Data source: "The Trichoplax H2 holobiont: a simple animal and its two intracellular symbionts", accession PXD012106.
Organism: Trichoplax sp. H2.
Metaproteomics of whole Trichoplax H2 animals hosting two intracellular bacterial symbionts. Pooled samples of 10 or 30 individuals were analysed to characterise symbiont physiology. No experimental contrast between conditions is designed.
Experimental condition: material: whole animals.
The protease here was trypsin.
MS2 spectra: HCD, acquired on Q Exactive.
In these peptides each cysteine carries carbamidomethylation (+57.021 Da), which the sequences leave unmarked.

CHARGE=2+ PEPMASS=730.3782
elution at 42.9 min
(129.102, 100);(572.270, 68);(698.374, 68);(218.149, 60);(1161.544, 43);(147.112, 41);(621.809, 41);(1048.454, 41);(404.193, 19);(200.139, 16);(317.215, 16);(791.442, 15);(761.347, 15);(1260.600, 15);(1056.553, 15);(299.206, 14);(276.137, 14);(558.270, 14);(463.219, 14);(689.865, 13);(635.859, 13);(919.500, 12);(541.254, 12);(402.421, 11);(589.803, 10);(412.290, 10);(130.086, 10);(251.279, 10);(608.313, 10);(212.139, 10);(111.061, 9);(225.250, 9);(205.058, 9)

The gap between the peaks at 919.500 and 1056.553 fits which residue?
The observed gap, 137.053, agrees with the residue mass of histidine (H), 137.059.

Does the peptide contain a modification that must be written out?
Yes, the peptide carries oxidation on M1.

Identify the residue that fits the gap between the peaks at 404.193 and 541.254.
A residue mass of 137.059, that of histidine (H), matches the observed gap of 137.061.

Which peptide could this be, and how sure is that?
M[+15.9949]KQHQANAFAVAK
ID confidence: confident, 99%

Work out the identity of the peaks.
129.102: y1-H2O, 130.086: y1-NH3, 147.112: y1, 200.139: y2-H2O, 212.139: b2-CH4SO, 218.149: y2, 276.137: b2, 299.206: y3-H2O, 317.215: y3, 404.193: b3, 463.219: b8++, 541.254: b4, 572.270: b10++, 621.809: b11++, 698.374: precursor-CH4SO++, 791.442: y8, 919.500: y9, 1056.553: y10

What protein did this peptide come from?
cystathionine gamma-lyase (TRIADDRAFT_36312, B3S3W7, Trichoplax adhaerens), residues 255 to 267.